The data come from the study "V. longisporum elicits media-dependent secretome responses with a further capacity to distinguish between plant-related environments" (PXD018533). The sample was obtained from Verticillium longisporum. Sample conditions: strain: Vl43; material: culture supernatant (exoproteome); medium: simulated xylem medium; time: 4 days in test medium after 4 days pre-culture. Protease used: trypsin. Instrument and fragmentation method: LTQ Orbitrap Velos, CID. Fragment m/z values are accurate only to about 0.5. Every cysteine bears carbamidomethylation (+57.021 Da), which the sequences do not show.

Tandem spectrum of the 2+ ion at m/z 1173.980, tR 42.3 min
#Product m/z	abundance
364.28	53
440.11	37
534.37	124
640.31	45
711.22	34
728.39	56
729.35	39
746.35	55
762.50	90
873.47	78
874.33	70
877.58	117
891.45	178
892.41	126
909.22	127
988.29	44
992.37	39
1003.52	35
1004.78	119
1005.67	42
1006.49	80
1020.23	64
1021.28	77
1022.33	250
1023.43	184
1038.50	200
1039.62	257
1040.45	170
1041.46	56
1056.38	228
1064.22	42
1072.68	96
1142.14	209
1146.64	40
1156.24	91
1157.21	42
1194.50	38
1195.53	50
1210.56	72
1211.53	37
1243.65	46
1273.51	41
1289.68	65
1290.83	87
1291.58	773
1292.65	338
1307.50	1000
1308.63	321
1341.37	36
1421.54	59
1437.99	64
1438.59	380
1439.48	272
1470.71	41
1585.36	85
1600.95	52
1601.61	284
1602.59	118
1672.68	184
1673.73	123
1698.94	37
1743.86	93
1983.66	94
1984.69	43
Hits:
* SDGTNEAAYMPGM(ox)EDLDGIGCK, probability 0.95
PTMs: oxidation on M13 | Molecular formula: C94H147N25O39S3 | Share of listed intensity explained: 54% | Cleavages seen: 12 of 21 | Precursor neutral mass: 2345.945 Da | Order not fixed by the main ion series: S1-E6, L16-D17, G18-I19, G20-K22
Marked peaks: 364.28 = y3 | 534.37 = y5 | 728.39 = b8-H2O | 746.35 = b8 | 762.50 = y7 | 877.58 = y8 | 891.45 = b9-H2O | 909.22 = b9 | 988.29 = y9-H2O | 1006.49 = y9 | 1022.33 = b10-H2O | 1194.50 = b12 | 1210.56 = y11 | 1211.53 = y11+i | 1289.68 = y12-H2O | 1307.50 = y12 | 1308.63 = y12+i | 1341.37 = b13 | 1421.54 = y13-NH3 | 1438.59 = y13 | 1439.48 = y13+i | 1470.71 = b14 | 1585.36 = b15 | 1601.61 = y14 | 1602.59 = y14+i | 1672.68 = y15 | 1673.73 = y15+i | 1743.86 = y16 | 1983.66 = b19 | 1984.69 = b19+i